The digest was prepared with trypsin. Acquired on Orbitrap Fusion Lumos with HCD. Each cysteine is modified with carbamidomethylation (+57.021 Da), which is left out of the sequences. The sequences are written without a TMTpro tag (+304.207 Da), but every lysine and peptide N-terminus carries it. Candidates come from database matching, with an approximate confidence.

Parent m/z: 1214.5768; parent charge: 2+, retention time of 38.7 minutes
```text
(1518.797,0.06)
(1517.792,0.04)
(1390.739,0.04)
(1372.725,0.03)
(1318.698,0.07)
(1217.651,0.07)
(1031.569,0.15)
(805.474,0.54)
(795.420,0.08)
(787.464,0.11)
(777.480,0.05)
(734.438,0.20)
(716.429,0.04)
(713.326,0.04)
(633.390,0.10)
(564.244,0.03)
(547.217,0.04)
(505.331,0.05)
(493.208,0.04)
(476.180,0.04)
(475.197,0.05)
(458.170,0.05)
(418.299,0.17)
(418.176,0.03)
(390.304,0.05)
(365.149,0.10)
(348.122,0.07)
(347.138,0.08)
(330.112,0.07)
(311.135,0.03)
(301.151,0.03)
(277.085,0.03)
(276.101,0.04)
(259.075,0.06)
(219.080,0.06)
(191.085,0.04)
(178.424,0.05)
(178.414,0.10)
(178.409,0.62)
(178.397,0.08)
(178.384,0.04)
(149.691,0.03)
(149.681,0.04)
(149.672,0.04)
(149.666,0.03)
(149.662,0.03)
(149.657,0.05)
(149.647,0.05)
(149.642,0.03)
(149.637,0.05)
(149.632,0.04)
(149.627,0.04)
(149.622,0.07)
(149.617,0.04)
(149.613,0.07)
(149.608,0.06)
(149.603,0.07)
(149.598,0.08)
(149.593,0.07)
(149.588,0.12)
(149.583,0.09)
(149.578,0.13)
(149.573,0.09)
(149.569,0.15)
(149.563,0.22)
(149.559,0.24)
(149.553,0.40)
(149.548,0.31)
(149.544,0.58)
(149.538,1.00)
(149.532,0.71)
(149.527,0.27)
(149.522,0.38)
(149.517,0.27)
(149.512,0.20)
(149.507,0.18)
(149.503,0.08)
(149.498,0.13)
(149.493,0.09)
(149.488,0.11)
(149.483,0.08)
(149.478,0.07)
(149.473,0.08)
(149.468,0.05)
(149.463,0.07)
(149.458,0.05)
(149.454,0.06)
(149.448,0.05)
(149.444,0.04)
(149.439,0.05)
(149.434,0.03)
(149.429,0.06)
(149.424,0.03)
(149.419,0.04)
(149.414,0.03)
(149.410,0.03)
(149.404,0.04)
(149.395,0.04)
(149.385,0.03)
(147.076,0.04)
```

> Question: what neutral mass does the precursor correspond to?
2427.139 Da, where the mass equals 2 times (m/z − 1.00728).

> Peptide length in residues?
Residue count: 19.

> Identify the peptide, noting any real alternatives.
ISQTAPEWTAQAM[Oxidation]EAQM[Oxidation]AQ, probability 99%

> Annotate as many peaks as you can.
y1: 147.076
y3-CH4SO: 301.151
y3-H2O: 347.138
y3-NH3: 348.122
y3: 365.149
a1: 390.304
b1: 418.299
y4-H2O: 475.197
y4-NH3: 476.180
y4: 493.208
b2: 505.331
y5-NH3: 547.217
y5: 564.244
b3: 633.390
b4-H2O: 716.429
b4: 734.438
a5: 777.480
b5-H2O: 787.464
b5: 805.474
b7: 1031.569
b8: 1217.651
b9: 1318.698
b11: 1517.792
b11 13C: 1518.797

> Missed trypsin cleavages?
Zero missed sites.

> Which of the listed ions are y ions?
y1, y3, y4 and y5.

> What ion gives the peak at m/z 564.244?
The ion at m/z 564.244 is y5, corresponding to the last 5 residues (AQMAQ), charge 1+.

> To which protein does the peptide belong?
COP9 signalosome complex subunit 4 (COPS4, Q9BT78), residues 388 to 406.